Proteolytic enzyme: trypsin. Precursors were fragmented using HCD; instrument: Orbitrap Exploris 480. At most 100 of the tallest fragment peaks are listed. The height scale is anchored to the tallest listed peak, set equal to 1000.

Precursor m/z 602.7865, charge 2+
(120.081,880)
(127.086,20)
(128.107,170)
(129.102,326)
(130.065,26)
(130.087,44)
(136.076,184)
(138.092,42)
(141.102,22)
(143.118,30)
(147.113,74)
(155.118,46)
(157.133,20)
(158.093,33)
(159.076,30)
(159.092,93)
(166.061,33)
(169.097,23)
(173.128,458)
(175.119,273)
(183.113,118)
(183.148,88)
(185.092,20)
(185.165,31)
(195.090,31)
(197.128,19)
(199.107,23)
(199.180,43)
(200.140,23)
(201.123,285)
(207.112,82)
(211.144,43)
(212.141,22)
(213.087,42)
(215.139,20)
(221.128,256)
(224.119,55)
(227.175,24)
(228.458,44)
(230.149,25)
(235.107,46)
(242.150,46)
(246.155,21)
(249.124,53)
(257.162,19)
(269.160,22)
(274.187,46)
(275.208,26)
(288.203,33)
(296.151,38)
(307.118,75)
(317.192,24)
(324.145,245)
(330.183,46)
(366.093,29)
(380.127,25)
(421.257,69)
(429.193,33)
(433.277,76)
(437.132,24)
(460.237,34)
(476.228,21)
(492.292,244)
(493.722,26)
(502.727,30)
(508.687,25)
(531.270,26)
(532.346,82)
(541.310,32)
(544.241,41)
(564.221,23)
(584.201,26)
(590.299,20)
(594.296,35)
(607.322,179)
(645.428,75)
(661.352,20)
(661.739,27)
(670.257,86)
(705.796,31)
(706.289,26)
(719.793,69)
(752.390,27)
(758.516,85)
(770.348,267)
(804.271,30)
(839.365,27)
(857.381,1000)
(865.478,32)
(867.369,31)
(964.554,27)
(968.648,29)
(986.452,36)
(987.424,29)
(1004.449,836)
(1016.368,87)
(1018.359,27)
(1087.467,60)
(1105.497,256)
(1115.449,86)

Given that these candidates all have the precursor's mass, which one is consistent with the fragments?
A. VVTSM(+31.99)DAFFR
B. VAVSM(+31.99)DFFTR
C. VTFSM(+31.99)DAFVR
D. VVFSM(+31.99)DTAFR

Final answer: C, VTFSM(+31.99)DAFVR.

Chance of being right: 90%
Interpreted peaks:
175.119	y1
274.187	y2
421.257	y3
492.292	y4
607.322	y5
770.348	y6
857.381	y7
429.193	y7^2
1004.449	y8
502.727	y8^2
1105.497	y9
201.123	b2
158.093	y1-NH3
257.162	y2-NH3
839.365	y7-H2O
987.424	y8-NH3
493.722	y8-H2O^2
544.241	y9-H2O^2
183.113	b2-H2O
330.183	b3-H2O
173.128	a2
207.112	int FS-CO
221.128	int TF-CO
235.107	int FS
249.124	int TF
437.132	int SM(+31.99)DA
120.081	imm. F